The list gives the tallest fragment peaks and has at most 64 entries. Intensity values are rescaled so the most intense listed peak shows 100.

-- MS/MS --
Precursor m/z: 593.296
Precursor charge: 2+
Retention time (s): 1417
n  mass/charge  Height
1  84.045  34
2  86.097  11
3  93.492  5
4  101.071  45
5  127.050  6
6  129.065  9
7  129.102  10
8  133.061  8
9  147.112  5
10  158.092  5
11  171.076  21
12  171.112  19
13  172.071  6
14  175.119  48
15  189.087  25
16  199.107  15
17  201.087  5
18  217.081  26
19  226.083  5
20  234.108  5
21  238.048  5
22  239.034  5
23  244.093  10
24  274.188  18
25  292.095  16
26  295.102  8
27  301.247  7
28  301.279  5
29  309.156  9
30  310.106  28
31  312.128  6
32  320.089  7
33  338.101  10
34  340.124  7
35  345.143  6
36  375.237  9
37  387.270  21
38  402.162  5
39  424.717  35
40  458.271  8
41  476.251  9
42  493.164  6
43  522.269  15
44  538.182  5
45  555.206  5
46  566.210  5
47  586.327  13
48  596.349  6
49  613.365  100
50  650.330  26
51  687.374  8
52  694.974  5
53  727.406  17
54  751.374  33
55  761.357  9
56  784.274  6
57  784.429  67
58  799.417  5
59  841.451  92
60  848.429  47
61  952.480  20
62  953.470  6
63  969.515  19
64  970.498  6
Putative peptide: TDQGGNPELVR
Match probability: 99%
Calculated monoisotopic mass: 1184.5786 Da; Matched intensity: 55%; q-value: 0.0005; Protein: serine--tRNA ligase (PANT1444_LOCUS15412, A0A7S0F1D6); Position in protein: 9-19; Neutral mass: 1184.577 Da; Stretches of unproven order: T1-D2, P7-E8
Labelled peaks:
mz,ion
84.05,immonium E-H2O
86.10,immonium L/I
101.07,immonium Q
158.09,y_1-NH3
172.07,int(GN)
175.12,y_1
189.09,a_2
217.08,b_2
244.09,int(DQ)
274.19,y_2
345.14,b_3
387.27,y_3
402.16,b_4
476.25,y_9-H2O 2+
613.37,y_5
727.41,y_6
784.43,y_7
841.45,y_8
952.48,y_9-NH3
969.52,y_9

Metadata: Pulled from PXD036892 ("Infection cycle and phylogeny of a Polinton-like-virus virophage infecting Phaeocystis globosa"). Sample conditions: method: Q Exactive HF. The proteins were cleaved with trypsin. The fragmentation method was HCD.